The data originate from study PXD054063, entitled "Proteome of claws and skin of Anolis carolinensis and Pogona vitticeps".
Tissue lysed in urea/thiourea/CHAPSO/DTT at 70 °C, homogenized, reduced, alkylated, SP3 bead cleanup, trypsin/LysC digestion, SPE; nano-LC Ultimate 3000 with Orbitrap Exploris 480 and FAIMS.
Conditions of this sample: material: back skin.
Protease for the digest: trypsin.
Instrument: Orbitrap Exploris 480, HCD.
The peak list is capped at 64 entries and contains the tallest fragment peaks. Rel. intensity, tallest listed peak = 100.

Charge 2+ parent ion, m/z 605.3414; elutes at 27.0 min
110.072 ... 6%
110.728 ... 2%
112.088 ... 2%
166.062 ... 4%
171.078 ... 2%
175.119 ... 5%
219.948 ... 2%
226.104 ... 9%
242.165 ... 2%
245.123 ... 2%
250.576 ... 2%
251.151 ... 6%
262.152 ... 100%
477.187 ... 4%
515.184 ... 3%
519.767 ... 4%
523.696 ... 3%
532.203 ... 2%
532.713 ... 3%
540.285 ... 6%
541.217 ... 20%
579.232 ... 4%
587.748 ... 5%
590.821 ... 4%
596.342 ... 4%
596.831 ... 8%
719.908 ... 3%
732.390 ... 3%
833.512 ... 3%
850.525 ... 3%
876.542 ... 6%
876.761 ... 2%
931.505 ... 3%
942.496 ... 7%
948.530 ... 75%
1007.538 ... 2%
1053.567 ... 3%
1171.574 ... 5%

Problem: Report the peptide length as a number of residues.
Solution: A total of 10 residues.

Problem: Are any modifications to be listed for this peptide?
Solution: No, none.

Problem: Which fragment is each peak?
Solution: 175.12 y1 +R; 262.15 y2 +S; 732.39 y6; 251.15 b2 +IH; 948.53 b8; 245.12 y2-NH3; 942.50 y8-NH3; 540.29 y9-NH3++; 931.51 b8-NH3; 596.34 precursor-H2O++; 596.83 precursor-NH3++; 110.07 Imm-H; 112.09 Imm-R-NH3

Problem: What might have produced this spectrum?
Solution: IHAREILDSR
Confidence: 99%

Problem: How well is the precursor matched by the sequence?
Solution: By calculation the m/z is 605.3386, which means an error of +4.7 ppm.